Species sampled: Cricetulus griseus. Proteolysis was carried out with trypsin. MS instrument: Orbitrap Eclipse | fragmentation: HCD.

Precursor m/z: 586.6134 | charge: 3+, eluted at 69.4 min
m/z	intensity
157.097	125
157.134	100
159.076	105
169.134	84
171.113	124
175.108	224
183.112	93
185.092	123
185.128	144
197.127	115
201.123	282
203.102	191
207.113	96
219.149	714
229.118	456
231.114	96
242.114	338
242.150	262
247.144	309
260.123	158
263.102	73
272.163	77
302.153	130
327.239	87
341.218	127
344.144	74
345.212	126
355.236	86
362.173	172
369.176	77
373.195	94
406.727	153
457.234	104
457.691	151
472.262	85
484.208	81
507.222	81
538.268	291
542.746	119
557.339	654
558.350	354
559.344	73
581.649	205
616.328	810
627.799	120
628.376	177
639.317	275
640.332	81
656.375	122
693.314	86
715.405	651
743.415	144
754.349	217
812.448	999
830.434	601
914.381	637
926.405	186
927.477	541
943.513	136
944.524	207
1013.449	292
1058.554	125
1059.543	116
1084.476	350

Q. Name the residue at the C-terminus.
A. R, arginine.

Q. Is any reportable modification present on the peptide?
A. Yes, the following: carbamidomethylation on C10.

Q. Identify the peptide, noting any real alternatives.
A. TTGLMGLAVC(cam)DTPHER
Probability: 99%

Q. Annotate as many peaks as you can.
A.
538.268	y4
639.317	y5
754.349	y6
914.381	y7
457.691	y7++
1013.449	y8
507.222	y8++
1084.476	y9
542.746	y9++
627.799	y11++
693.314	y12++
203.102	b2
260.123	b3
185.092	b2-H2O
242.114	b3-H2O
175.108	a2
242.150	internal GLA
302.153	internal GLM
341.218	internal GLAV
Probable co-eluting peptide: LDIDSAPITAR (2+), giving b2 229.118, y5 557.339, y6 628.376, y7 715.405, y8 830.434, y9 943.513